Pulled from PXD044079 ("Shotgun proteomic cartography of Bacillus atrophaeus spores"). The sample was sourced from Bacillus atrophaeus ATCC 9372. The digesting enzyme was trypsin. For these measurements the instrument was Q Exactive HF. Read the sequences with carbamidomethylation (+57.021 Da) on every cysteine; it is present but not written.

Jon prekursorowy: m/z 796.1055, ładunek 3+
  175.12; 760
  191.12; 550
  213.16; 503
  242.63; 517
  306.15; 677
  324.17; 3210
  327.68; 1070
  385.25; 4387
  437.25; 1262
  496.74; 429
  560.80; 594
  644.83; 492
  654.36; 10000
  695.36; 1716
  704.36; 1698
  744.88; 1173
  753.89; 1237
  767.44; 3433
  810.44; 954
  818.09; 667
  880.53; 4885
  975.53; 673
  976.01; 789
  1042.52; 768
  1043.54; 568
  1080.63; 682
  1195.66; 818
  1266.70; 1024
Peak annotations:
mz,ion
175.12,y1 +R
385.25,y3 +PL
654.36,y6 +PGD
327.68,y6(2+)
767.44,y7 +L
880.53,y8 +L
1080.63,y10 +TV
1195.66,y11 +D
1266.70,y12 +A
975.53,y19(2+)
324.17,b3 +SVH
437.25,b4 +I
704.36,b14(2+)
753.89,b15(2+) +V
810.44,b16(2+) +L
306.15,b3-18
644.83,b13-18(2+)
695.36,b14-18(2+)
744.88,b15-18(2+)
213.16,int VL
Best hit: SVHIGAEKGQIADTVLLPGDPLR, 0.99
Modifications: none
Molecular formula: C105H176N30O33
Monoisotopic mass: 2385.3016 Da
Mass error: -2.9 ppm
Explained intensity: 89%
Cleavages seen: 11 of 22
Protein match: Purine nucleoside phosphorylase DeoD-type (deoD, A0ABM5LY25)
Protein's organism: Bacillus atrophaeus
Observed mass: 2385.295 Da
Order not fixed by the main ion series: S1-H3, G5-I11, P18-D20, P21-L22